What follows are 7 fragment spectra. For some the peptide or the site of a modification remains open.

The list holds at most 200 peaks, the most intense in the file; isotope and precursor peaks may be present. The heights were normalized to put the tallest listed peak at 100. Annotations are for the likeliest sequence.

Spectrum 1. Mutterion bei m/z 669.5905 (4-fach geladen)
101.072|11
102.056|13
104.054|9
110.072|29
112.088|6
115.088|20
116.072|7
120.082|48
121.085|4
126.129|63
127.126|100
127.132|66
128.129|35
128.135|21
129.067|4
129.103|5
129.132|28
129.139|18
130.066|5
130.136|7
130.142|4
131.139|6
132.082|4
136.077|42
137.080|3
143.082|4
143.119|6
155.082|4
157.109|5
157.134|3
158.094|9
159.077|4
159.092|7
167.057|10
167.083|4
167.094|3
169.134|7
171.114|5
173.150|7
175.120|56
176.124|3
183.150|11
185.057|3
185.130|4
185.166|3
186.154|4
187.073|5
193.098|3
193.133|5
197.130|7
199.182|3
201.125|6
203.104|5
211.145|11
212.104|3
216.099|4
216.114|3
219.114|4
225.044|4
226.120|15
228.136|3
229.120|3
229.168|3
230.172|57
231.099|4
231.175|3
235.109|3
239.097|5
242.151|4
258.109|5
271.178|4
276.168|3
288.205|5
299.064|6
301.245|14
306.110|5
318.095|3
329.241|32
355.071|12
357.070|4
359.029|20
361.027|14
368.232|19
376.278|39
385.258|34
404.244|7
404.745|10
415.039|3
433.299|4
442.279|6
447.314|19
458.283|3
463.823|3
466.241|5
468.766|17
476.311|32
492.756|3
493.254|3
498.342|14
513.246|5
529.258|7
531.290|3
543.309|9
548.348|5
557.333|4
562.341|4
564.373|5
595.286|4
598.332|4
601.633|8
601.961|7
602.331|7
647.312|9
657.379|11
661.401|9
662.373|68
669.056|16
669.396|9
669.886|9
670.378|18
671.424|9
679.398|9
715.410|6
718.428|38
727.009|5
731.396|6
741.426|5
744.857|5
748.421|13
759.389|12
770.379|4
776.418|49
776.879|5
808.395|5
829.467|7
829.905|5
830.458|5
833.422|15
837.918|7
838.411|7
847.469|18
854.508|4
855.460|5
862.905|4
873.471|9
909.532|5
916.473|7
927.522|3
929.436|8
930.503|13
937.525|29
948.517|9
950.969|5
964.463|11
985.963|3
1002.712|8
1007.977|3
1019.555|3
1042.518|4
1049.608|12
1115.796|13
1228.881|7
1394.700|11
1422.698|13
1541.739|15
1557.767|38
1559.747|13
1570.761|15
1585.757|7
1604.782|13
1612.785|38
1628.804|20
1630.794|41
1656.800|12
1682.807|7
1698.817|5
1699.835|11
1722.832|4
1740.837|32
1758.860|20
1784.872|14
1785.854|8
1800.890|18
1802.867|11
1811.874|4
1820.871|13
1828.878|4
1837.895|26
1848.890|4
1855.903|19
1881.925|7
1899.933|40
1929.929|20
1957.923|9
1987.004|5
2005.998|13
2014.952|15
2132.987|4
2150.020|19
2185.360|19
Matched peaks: -
Rank 1: not identified

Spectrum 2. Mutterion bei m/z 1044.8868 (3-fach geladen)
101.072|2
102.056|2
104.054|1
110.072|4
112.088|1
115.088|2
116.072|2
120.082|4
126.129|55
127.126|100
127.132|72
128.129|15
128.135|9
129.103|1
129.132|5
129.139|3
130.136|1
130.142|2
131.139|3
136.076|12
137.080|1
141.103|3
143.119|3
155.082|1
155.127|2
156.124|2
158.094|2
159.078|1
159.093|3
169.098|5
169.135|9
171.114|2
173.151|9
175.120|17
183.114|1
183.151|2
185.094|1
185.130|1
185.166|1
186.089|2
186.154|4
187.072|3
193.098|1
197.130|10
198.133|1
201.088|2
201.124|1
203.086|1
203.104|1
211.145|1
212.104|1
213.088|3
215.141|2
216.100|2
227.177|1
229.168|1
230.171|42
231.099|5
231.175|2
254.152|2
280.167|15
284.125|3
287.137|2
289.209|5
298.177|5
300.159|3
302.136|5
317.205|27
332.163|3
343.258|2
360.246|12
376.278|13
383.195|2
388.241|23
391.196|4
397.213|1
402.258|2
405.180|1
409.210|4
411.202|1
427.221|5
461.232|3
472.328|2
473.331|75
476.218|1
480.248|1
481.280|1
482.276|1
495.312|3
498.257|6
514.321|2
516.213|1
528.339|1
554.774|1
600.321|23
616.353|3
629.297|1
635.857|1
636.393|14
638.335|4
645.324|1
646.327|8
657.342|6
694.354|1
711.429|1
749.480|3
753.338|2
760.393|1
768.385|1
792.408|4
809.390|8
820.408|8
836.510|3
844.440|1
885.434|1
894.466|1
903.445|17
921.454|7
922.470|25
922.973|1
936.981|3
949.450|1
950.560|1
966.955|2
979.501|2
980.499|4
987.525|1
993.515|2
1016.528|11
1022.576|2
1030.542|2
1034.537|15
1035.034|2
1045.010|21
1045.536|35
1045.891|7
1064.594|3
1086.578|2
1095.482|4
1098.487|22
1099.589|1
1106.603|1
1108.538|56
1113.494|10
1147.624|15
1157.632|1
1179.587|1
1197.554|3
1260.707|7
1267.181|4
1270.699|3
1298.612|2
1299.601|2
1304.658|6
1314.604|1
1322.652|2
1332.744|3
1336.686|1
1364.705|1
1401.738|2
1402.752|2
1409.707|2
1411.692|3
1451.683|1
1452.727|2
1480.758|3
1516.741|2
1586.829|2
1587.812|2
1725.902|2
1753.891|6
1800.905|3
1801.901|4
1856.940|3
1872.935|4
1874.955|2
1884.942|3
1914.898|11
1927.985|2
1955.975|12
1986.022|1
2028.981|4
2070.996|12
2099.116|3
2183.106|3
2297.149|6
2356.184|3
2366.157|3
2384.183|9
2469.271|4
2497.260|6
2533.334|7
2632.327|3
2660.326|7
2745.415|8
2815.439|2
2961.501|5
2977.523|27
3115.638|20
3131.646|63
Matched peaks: -
Rank 1: no reliable match

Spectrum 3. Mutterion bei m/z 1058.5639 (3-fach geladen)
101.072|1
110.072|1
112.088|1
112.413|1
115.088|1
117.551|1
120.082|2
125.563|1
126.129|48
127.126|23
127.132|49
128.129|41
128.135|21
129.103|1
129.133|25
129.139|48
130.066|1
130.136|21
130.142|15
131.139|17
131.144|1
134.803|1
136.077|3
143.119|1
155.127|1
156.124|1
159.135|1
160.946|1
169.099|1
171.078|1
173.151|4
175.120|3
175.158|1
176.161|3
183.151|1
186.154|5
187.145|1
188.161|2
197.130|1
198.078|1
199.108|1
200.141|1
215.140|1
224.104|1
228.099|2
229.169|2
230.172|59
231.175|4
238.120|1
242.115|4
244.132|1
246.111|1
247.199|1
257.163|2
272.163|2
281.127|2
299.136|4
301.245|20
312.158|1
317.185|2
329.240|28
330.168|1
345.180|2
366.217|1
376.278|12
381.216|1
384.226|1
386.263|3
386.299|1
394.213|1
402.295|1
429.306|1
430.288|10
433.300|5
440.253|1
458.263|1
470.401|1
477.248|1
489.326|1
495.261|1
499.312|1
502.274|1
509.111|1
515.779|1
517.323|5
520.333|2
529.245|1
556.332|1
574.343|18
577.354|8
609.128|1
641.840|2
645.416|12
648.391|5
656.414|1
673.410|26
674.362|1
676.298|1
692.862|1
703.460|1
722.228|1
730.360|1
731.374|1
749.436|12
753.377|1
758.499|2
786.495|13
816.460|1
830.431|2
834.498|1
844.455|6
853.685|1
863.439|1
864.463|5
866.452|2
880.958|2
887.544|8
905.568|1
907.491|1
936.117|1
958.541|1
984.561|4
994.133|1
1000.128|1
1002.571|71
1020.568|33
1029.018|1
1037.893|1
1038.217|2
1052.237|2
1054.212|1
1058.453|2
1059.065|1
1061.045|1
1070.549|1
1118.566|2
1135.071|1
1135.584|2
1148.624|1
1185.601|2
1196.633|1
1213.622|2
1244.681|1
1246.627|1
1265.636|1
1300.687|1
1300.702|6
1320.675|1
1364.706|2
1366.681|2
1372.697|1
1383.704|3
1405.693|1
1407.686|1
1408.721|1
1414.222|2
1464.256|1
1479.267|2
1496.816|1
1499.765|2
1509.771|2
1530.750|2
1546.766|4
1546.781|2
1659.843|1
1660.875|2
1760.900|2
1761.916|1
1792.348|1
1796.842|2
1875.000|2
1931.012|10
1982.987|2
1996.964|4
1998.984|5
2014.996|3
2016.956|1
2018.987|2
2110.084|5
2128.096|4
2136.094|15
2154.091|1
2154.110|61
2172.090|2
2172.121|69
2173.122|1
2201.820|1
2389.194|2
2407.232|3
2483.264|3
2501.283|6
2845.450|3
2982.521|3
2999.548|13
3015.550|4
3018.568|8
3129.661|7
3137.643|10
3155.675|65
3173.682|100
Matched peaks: y1+ 376.278, y2+ 433.300, y3+ 520.333, y4+ 577.354, y5+ 648.391, y6+ 749.436, y7+ 864.463, y8+ 1020.568, y10++ 641.840, y11+ 1383.704, y12+ 1546.766, y13++ 830.431, y14+ 1760.900, y14++ 880.958, y16+ 1931.012, y18+ 2172.121, y21+ 2501.283, y22++ 1300.687, y24++ 1372.697, y25+ 2845.450, b1+ 329.240, b2+ 430.288, b3+ 517.323, b4+ 574.343, b5+ 673.410, b6+ 786.495, b7+ 887.544, b8+ 1002.571, b11+ 1300.702, b18+ 2154.110, y6-H2O++ 366.217, y8-NH3++ 502.274, y9-NH3+ 1118.566, y10-NH3+ 1265.636, y11-NH3+ 1366.681, y19-H2O++ 1135.071, y20-H2O++ 1185.601, y21-H2O+ 2483.264, y23-NH3++ 1320.675, y25-H2O++ 1414.222, b3-H2O+ 499.312, b4-H2O+ 556.332, b8-H2O+ 984.561, b13-H2O+ 1496.816, b16-NH3+ 1875.000, b20-H2O+ 2407.232, a1+ 301.245, a2+ 402.295, a3+ 489.326, a5+ 645.416, a6+ 758.499, p+ 3173.682, internal-LT-CO 187.145, internal-LT-H2O 197.130, internal-LT 215.140, internal-TSG-H2O 228.099, internal-P[Oxidation]Q 242.115, internal-SGV 244.132, internal-TSG 246.111, internal-GLT 272.163, internal-P[Oxidation]QG 299.136, internal-LTD-H2O 312.158, internal-LTD 330.168, internal-TSGV 345.180, immonium Q 101.072, immonium R-NH3 112.088, immonium F 120.082, immonium Y 136.077, cleaved tag 230.172, tag reporter 126.129, tag reporter 127.126, tag reporter 127.132, tag reporter 128.129, tag reporter 128.135, tag reporter 129.133, tag reporter 129.139, tag reporter 130.136, tag reporter 130.142, tag reporter 131.139, tag reporter 131.144, cleaved tag isotope 231.175, y14+ isotope 1761.916, y18+ isotope 2173.122
Rank 1: [TMT6plex]-VTSGVLTDP[Oxidation]QGLTLYTFDRDTAGSGK[TMT6plex], probability 0.75; alternatively none of these, probability 0.25

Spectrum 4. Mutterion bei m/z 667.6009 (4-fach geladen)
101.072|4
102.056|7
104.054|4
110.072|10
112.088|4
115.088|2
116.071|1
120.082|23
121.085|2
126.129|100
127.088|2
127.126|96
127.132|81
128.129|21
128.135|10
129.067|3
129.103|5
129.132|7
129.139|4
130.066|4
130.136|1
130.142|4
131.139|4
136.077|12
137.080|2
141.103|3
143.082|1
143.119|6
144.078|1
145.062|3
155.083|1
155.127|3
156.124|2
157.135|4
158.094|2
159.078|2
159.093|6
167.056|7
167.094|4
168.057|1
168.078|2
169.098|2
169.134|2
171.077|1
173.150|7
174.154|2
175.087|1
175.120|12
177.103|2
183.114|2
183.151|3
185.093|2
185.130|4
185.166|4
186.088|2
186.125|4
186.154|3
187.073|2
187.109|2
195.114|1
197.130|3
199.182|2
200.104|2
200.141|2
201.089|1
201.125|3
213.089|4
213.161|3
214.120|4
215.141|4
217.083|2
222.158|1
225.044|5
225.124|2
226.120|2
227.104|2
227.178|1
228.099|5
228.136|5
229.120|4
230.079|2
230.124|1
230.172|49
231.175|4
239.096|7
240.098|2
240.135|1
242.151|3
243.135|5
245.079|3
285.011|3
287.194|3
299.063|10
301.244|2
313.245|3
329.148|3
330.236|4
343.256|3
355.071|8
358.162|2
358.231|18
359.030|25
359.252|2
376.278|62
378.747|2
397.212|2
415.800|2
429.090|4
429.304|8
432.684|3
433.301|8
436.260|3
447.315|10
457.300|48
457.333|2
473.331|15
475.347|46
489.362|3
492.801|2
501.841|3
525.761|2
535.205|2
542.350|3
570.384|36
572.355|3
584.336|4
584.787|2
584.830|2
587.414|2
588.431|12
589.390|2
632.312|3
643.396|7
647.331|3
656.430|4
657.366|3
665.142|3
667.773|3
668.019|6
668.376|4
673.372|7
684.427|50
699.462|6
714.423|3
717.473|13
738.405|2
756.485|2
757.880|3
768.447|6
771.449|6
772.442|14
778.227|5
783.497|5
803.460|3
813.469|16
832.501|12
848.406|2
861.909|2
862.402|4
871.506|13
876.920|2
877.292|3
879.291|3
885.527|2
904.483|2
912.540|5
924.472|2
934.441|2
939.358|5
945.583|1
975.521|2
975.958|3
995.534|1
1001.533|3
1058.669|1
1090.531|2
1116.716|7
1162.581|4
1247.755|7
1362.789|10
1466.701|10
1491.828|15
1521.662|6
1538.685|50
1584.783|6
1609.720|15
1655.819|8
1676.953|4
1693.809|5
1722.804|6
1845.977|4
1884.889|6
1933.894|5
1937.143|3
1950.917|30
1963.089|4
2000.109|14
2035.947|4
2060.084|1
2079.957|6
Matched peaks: -
Rank 1: no peptide assigned

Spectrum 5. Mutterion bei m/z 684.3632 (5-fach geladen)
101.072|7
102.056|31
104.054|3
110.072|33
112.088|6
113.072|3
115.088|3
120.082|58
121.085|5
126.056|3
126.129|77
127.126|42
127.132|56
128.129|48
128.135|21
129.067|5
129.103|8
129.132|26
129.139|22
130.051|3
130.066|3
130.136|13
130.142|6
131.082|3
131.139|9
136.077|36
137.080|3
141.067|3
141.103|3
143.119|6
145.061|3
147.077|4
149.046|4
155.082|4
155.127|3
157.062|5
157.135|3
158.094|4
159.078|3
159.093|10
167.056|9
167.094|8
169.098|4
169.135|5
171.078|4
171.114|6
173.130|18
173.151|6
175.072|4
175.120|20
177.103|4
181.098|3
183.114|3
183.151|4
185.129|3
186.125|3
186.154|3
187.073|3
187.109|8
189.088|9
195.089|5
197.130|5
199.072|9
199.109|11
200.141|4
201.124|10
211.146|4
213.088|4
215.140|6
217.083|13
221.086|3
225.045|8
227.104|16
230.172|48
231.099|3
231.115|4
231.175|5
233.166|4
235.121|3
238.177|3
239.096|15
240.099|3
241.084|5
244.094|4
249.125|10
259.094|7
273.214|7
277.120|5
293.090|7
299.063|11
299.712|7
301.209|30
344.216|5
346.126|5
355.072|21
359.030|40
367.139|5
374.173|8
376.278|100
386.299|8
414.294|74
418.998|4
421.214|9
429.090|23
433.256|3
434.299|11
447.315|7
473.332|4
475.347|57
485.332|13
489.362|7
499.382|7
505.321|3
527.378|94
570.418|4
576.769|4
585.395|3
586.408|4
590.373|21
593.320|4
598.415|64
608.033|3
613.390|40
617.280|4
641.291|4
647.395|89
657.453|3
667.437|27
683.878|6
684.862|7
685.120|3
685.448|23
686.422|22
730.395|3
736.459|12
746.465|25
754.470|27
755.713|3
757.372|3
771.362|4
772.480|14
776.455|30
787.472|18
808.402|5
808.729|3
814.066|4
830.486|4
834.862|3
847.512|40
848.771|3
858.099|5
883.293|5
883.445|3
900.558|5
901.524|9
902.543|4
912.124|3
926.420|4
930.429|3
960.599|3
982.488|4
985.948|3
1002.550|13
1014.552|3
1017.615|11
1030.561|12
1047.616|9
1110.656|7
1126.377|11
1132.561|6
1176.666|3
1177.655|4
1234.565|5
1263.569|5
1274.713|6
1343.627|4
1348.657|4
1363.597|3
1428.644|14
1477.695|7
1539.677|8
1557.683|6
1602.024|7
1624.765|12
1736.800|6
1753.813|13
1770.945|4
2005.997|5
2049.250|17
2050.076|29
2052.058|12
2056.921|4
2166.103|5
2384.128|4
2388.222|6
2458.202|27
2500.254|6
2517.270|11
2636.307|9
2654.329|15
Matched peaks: y1+ 376.278, y2+ 475.347, y2++ 238.177, y3+ 590.373, y4+ 647.395, y5+ 746.465, y6+ 847.512, y7+ 960.599, y8+ 1017.615, y14+ 1770.945, y19+ 2388.222, y20+ 2517.270, b1+ 301.209, b2+ 414.294, b3+ 527.378, b4+ 598.415, b6+ 772.480, b7+ 901.524, b8+ 1030.561, b18++ 1132.561, b20+ 2458.202, y6-NH3+ 830.486, y20-NH3+ 2500.254, b5-H2O+ 667.437, b6-H2O+ 754.470, b22-H2O+ 2654.329, a1+ 273.214, a2+ 386.299, a3+ 499.382, a4+ 570.418, internal-AS-CO 131.082, internal-AS-H2O 141.067, internal-LG-CO 143.119, internal-SS-CO 147.077, internal-SS-H2O 157.062, internal-LA-CO 157.135, internal-AS 159.078, internal-HG-CO 167.094, internal-LG 171.114, internal-TV-CO 173.130, internal-SS 175.072, internal-TV-H2O 183.114, internal-LA 185.129, internal-SE-CO 189.088, internal-HG 195.089, internal-IT-H2O 197.130, internal-SE-H2O 199.072, internal-TV 201.124, internal-IT 215.140, internal-SE 217.083, internal-EE-CO 231.099, internal-EE-H2O 241.084, internal-EN 244.094, internal-EF-CO 249.125, internal-EE 259.094, internal-EF 277.120, internal-SEE 346.126, internal-GDHG 367.139, immonium Q 101.072, immonium E 102.056, immonium H 110.072, immonium F 120.082, cleaved tag 230.172, tag reporter 126.129, tag reporter 127.126, tag reporter 127.132, tag reporter 128.129, tag reporter 128.135, tag reporter 129.132, tag reporter 129.139, tag reporter 130.136, tag reporter 130.142, tag reporter 131.139, immonium F isotope 121.085, cleaved tag isotope 231.175
Rank 1: [TMT6plex]-ALLASSEEFENVQH[Carbamidomethyl]HLGDHGITVGDVK[TMT6plex], probability 0.30; alternatively [TMT6plex]-ALLASSEEFENVQHH[Carbamidomethyl]LGDHGITVGDVK[TMT6plex], probability 0.30; alternatively [TMT6plex]-ALLASSEEFENVQHHLGDH[Carbamidomethyl]GITVGDVK[TMT6plex], probability 0.10; alternatively none of these, probability 0.30
The doubt is over which residue is modified.

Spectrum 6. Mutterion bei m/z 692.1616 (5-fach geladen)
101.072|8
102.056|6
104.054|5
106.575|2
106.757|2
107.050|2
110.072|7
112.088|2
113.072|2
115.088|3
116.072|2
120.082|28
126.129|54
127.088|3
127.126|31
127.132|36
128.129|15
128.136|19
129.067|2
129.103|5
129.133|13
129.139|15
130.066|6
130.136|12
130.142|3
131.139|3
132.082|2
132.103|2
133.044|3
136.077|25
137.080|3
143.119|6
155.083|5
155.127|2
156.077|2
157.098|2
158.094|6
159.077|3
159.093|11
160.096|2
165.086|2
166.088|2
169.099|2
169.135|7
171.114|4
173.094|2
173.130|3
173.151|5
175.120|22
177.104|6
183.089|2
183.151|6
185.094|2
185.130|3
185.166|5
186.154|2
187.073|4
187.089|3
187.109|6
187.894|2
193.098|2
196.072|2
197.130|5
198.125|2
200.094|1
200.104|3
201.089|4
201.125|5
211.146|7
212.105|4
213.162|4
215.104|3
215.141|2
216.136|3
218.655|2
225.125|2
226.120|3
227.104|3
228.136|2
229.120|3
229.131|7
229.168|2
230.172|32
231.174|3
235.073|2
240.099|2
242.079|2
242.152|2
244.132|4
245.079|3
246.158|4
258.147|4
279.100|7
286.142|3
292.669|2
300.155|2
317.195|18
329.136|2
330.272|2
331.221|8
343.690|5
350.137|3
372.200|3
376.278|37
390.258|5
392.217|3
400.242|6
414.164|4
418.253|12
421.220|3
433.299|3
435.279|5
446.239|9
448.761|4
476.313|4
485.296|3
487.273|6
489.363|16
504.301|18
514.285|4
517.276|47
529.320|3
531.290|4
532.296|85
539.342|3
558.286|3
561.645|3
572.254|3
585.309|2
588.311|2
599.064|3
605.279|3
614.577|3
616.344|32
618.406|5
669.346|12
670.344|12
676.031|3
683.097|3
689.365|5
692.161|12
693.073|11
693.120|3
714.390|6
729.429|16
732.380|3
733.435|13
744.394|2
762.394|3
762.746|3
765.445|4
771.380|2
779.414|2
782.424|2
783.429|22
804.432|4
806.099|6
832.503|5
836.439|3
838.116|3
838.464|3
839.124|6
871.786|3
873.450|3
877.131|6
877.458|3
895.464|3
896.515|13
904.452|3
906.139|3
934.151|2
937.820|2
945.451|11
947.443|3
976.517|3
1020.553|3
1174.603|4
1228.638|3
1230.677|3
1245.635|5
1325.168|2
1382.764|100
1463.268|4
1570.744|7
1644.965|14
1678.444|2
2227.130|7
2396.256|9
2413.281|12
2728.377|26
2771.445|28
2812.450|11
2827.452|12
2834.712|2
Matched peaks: y1+ 175.120, y2+ 246.158, y3+ 317.195, y4+ 446.239, y5+ 517.276, y6+ 616.344, y7+ 729.429, y9+ 1020.553, y13+ 1644.965, y19+ 2413.281, y20+++ 838.116, y23+ 2771.445, y25++ 1463.268, b1+ 331.221, b2+ 418.253, b3+ 532.296, b8+ 945.451, b17+ 2227.130, b21+ 2728.377, y1-NH3+ 158.094, y2-NH3+ 229.131, y19-NH3+ 2396.256, b2-H2O+ 400.242, b3-H2O+ 514.285, b5-NH3+ 669.346, a2+ 390.258, a3+ 504.301, internal-PG-CO 127.088, internal-VA-CO 143.119, internal-PG 155.083, internal-VA 171.114, internal-AE-CO 173.094, internal-PL-CO 183.151, internal-LV-CO 185.166, internal-DV-CO 187.109, internal-AE 201.089, internal-PL 211.146, internal-NP 212.105, internal-LV 213.162, internal-DV 215.104, internal-VQ 228.136, internal-LQ 242.152, internal-VAE 300.155, internal-PGGSD 414.164, immonium Q 101.072, immonium E 102.056, immonium R-NH3 112.088, immonium F 120.082, immonium Y 136.077, cleaved tag 230.172, tag reporter 126.129, tag reporter 127.126, tag reporter 127.132, tag reporter 128.129, tag reporter 128.136, tag reporter 129.133, tag reporter 129.139, tag reporter 130.136, tag reporter 130.142, tag reporter 131.139, immonium Y isotope 137.080, cleaved tag isotope 231.174
Rank 1: [TMT6plex]-TSNPGGSDVQFLQVDGK[TMT6plex]PLYQLVAEAAR + a calcium ion in place of two protons (+37.947 Da) (site open), probability 0.90

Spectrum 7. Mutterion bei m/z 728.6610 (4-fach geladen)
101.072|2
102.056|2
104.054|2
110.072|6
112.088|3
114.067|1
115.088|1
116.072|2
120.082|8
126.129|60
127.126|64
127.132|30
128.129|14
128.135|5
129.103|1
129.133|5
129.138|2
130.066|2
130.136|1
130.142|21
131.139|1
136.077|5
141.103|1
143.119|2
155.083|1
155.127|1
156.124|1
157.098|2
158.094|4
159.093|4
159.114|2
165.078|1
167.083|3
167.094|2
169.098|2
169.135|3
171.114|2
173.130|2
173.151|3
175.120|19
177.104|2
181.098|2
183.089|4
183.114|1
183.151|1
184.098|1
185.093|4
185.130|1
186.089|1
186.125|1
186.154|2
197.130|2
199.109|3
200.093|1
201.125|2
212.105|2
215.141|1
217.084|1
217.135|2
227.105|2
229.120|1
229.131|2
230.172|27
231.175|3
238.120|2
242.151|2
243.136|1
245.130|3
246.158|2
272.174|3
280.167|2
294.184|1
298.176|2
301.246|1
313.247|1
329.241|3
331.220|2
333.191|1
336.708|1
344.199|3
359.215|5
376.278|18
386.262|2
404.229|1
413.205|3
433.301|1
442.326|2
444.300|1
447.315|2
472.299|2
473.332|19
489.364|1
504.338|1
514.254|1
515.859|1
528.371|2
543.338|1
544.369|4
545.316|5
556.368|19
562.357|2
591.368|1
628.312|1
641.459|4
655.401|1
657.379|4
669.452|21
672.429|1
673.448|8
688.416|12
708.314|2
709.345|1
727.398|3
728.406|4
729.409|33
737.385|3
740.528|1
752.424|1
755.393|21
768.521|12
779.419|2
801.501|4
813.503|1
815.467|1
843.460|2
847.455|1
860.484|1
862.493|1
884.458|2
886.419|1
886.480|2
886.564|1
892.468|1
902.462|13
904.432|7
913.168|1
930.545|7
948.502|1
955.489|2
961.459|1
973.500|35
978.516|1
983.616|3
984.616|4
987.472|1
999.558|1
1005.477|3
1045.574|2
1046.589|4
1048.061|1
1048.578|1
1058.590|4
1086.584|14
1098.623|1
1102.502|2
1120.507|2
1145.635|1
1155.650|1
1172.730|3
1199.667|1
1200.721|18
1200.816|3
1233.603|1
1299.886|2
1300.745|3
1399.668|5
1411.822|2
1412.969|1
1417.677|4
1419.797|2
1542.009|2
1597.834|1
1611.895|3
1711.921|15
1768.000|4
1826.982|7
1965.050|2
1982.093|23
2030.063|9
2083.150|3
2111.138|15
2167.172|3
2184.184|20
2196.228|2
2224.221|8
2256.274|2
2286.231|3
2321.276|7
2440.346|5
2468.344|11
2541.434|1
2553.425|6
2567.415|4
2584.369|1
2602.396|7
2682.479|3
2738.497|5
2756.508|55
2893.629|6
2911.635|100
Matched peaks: y1+ 175.120, y2+ 246.158, y4+ 444.300, y5+ 591.368, y6+ 688.416, y7+ 801.501, y8+ 930.545, y9+ 1045.574, y11+ 1300.745, y15+ 1711.921, y17+++ 752.424, y19+ 2440.346, y20+ 2553.425, b1+ 359.215, b2+ 472.299, b3+ 543.338, b4+ 657.379, b5+ 843.460, b6+ 1200.721, b8+ 1411.822, b10+ 1611.895, b11+ 1768.000, b13+ 1982.093, b14+ 2111.138, b15+ 2224.221, b16+ 2321.276, b17+ 2468.344, b18+ 2567.415, y1-NH3+ 158.094, y2-NH3+ 229.131, y14-NH3+ 1597.834, y15-H2O++ 847.455, a1+ 331.220, a5+ 815.467, a6+ 1172.730, a14+ 2083.150, a15+ 2196.228, p+ 2911.635, internal-PFV 344.199, immonium E 102.056, immonium R-NH3 112.088, immonium F 120.082, immonium W 159.093, cleaved tag 230.172, tag reporter 126.129, tag reporter 127.126, tag reporter 127.132, tag reporter 128.129, tag reporter 128.135, tag reporter 129.133, tag reporter 129.138, tag reporter 130.136, tag reporter 130.142, tag reporter 131.139, cleaved tag isotope 231.175
Rank 1: [TMT6plex]-Q[Deamidated]LANWK[TMT6plex]PNAERVDEIPFVVAR, probability 0.99
Formula: C127[13C]8H213N33[15N]2O36 | Residues the ladder does not order: P7-N8, A9-E10

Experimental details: Organism of origin: Cupriavidus necator H16. Digestion of the proteins employed trypsin. Instrument | Q Exactive. Fragment m/z values are singly charged equivalents where a charge could be assigned, and as recorded otherwise.